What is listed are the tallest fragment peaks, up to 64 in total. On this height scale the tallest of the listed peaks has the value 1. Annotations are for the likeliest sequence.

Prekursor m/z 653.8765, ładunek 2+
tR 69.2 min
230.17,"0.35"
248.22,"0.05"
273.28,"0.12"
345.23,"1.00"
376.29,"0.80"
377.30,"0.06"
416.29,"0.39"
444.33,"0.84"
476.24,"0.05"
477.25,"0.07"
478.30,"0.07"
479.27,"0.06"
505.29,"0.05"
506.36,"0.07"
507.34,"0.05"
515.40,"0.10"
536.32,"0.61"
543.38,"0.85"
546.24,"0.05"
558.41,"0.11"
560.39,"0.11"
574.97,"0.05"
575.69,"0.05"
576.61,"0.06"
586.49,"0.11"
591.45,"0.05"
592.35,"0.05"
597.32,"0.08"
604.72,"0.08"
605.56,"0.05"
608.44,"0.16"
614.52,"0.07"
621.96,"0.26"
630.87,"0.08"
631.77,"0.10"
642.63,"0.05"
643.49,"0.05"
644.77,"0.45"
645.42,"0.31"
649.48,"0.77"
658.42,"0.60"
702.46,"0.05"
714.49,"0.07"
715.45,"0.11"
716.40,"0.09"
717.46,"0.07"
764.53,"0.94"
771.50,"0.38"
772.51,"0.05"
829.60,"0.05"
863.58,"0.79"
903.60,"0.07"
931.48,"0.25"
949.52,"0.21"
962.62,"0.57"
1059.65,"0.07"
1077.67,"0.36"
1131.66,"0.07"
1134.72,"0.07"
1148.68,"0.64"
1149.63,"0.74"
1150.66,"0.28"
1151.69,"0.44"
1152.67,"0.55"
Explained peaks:
y1+ 376.29
y2+ 536.32
y3+ 649.48
y4+ 764.53
y5+ 863.58
y6+ 962.62
b1+ 345.23
b2+ 444.33
b3+ 543.38
b4+ 658.42
b5+ 771.50
b6+ 931.48
a2+ 416.29
a3+ 515.40
a6+ 903.60
p-H2O++ 644.77
y1+ isotope 377.30
b5+ isotope 772.51
Rank 1: [TMT6plex]-DVVDLC[Carbamidomethyl]K[TMT6plex] [almost certain, 99%]
Modifications: a TMT 6/10/11-plex tag on the N-terminus, carbamidomethylation on C6 and a TMT 6/10/11-plex tag on K7
Error: +1.2 ppm
Explained intensity: 58%
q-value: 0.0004
Protein: Apoptosis-stimulating of p53 protein 2 (TP53BP2, Q13625)
Neutral mass: 1305.738 Da

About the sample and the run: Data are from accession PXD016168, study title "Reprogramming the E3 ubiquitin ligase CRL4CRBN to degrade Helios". The sample analysed here came from Homo sapiens. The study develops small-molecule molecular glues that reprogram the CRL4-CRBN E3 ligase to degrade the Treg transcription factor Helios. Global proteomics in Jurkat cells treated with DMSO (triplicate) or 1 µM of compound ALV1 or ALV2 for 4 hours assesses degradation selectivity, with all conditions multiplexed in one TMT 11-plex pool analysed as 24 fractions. The sample: run type: fraction series; strain: Jurkat; material: cells; health: T-cell acute lymphoblastic leukemia cell line; time: 4 hours; tmt channels: vehicle (DMSO) x3, ALV1 1 µM, ALV2 1 µM; fraction: 23. The proteins had been digested by trypsin. Spectra from Orbitrap Fusion Lumos, fragmentation method CID. Low-resolution MS/MS; allow 0.5 m/z on fragment masses.